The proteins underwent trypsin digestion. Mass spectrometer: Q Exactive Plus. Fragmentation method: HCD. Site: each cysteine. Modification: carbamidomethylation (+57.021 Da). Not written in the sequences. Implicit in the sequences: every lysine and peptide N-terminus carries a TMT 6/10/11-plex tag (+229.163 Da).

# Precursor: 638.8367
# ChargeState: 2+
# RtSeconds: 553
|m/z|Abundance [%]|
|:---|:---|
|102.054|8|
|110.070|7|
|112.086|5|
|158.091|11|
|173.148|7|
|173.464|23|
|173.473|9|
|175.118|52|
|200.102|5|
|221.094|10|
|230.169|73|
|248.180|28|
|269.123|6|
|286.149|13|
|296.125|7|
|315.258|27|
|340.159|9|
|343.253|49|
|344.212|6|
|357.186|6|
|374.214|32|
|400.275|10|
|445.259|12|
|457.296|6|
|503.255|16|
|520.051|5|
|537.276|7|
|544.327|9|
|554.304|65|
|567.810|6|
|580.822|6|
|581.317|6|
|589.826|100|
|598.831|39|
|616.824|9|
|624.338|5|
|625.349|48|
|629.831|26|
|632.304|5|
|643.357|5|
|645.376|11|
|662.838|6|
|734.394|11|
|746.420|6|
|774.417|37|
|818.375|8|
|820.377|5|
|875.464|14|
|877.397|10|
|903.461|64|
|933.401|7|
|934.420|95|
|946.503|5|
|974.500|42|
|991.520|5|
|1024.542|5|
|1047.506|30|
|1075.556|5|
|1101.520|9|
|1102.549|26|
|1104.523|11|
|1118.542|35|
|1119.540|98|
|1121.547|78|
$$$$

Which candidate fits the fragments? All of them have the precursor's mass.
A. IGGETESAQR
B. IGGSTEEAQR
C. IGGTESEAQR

IGGSTEEAQR (B).

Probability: 0.99
Interpreted peaks:
102.054 → imm(E)
112.086 → imm(R-17)
158.091 → y1-17
175.118 → y1
230.169 → tag ion
286.149 → y2-17
315.258 → a1
343.253 → b1
357.186 → y3-17
374.214 → y3
400.275 → b2
457.296 → b3
503.255 → y4
544.327 → b4
629.831 → precursor-18^2
632.304 → y5
645.376 → b5
746.420 → a6
774.417 → b6
820.377 → y7
875.464 → a7
877.397 → y8
903.461 → b7
934.420 → y9
946.503 → a8
974.500 → b8
1102.549 → b9